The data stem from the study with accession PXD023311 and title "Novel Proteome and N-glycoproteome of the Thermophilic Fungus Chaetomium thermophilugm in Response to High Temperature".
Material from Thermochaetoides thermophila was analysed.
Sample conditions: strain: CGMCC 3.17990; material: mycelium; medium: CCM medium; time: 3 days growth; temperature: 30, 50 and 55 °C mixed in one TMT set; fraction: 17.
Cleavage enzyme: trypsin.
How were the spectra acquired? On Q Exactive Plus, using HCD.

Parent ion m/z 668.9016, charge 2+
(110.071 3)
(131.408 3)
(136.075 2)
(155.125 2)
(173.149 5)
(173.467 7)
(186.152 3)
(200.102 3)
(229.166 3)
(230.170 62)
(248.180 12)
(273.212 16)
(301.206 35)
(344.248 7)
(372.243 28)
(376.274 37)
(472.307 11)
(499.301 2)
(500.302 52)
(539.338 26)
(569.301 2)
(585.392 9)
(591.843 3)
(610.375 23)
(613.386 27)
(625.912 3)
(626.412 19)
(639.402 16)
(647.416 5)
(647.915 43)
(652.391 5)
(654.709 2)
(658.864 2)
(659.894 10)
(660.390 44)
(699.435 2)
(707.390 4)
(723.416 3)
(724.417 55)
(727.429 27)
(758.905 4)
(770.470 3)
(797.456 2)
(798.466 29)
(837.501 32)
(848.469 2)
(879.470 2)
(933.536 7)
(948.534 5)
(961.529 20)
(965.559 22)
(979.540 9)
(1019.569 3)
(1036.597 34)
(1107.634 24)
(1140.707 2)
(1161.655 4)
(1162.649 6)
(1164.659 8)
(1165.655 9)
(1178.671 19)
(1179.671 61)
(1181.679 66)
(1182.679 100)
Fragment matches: y1 at 376.27 | y2 at 539.34 | y3 at 610.38 | y4 at 724.42 | y5 at 837.50 | y6 at 965.56 | y7 at 1036.60 | b1 at 301.21 | b2 at 372.24 | b3 at 500.30 | b4 at 613.39 | b5 at 727.43 | b6 at 798.47 | b7 at 961.53 | y4-NH3 at 707.39 | y6-NH3 at 948.53 | y7-NH3 at 1019.57 | a1 at 273.21 | a2 at 344.25 | a3 at 472.31 | a4 at 585.39 | a5 at 699.44 | a6 at 770.47 | a7 at 933.54 | prec-H2O^2 at 659.89 | prec-NH3^2 at 660.39 | internal AQ at 200.10 | imm(Y) at 136.08 | cleaved tag at 230.17
Proposed peptide: [TMT6plex]-AAQINAYK[TMT6plex]
Confidence: 0.99
PTMs: a TMT 6/10/11-plex tag on the N-terminus and a TMT 6/10/11-plex tag on K8; Precursor error: -2.2 ppm; Share of listed intensity explained: 58%; Bonds covered: 7 of 7; Source protein: GTPase rac-like protein (CTHT_0013050, G0S1B9); Residues: 150-157; Measured neutral mass: 1335.789 Da; Stretches of unproven order: none